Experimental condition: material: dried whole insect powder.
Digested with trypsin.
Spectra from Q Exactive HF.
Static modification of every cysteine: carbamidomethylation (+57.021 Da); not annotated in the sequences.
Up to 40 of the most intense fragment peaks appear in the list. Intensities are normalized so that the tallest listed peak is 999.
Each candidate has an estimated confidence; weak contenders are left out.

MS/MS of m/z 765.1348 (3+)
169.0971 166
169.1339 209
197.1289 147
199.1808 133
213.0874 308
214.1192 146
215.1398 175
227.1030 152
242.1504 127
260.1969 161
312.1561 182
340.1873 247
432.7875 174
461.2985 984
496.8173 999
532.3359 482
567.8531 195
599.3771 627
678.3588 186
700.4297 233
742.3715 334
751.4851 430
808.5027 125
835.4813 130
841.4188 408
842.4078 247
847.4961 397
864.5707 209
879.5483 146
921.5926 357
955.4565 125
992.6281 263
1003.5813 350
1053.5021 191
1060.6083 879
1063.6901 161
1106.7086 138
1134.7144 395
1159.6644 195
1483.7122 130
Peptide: AIRPTVLIGAAAVGGVFTPELLK
Match confidence: 0.99
Modified residues: none | Chemical formula: C107H181N27O28 | Share of listed intensity explained: 70% | Measured neutral mass: 2292.383 Da | Residues whose order the peaks leave open: A1-L7, G15-V16, P19-L21, L22-K23
Peak assignments: int AAA 214.12, int PE 227.10, int IGA 242.15, y2 260.20, int PEL 340.19, b8^2+ 432.79, b9^2+ 461.30, b10^2+ 496.82, b11^2+ 532.34, b12^2+ 567.85, y5 599.38, y6 700.43, b7 751.49, y7 847.50, b8 864.57, b9 921.59, b10 992.63, y9 1003.58, y10 1060.61, a12 1106.71, b12 1134.71, y11 1159.66